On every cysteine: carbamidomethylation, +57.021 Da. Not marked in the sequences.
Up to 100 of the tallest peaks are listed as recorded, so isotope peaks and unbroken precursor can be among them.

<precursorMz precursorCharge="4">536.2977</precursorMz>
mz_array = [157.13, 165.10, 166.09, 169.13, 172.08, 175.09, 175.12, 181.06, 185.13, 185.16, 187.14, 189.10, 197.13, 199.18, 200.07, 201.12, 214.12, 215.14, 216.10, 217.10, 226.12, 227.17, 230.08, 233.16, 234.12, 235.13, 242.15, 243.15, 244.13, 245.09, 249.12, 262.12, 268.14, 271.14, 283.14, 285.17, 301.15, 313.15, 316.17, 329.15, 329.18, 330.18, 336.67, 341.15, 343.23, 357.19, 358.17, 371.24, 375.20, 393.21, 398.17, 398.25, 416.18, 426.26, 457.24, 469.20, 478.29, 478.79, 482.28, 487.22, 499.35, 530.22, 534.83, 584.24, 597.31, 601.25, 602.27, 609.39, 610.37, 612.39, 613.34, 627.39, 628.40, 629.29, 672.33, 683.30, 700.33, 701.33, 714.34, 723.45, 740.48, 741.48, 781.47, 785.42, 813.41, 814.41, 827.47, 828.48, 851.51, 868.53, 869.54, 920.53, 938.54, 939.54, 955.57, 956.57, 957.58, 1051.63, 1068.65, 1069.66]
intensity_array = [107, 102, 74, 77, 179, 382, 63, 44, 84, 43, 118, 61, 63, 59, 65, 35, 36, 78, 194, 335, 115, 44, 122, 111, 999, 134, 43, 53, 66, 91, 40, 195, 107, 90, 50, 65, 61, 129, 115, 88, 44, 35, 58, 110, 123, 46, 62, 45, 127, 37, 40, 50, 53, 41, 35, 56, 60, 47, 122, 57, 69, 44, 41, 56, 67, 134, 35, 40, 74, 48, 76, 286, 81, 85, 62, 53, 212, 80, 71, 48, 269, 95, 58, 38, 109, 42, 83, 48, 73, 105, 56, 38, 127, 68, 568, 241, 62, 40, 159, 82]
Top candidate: NFLAGDKDNVISQIQRPVK, 99%
PTMs: none; Formula: C94H156N28O29; Explained intensity: 48%; Bonds covered: 8 of 18; Order not fixed by the main ion series: N1-F2, A4-V10, Q15-R16, P17-K19
Peak annotations: 234.12 a(2)+ | 235.13 a(2)+ 13C | 242.15 internal-LAG | 245.09 b(2)-NH3+ | 262.12 b(2)+ | 301.15 internal-GDK | 329.15 internal-DNV | 329.18 internal-ISQ | 343.23 y(3)+ | 357.19 b(3)-H2O+ | 358.17 b(3)-NH3+ | 375.20 b(3)+ | 398.25 internal-IQR | 416.18 internal-GDKD | 426.26 y(7)-NH3++ | 457.24 internal-KDNV | 478.29 y(8)++ | 478.79 y(8)++ 13C | 610.37 y(5)-NH3+ | 627.39 y(5)+ | 628.40 y(5)+ 13C | 723.45 y(6)-NH3+ | 740.48 y(6)+ | 741.48 y(6)+ 13C | 813.41 b(15)-H2O++ | 851.51 y(7)-NH3+ | 868.53 y(7)+ | 869.54 y(7)+ 13C | 938.54 y(8)-NH3+ | 939.54 y(8)-NH3+ 13C | 955.57 y(8)+ | 956.57 y(8)+ 13C | 957.58 y(8)+ 13C2 | 1051.63 y(9)-NH3+ | 1068.65 y(9)+ | 1069.66 y(9)+ 13C

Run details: Digest: trypsin. Spectra were acquired by HCD fragmentation.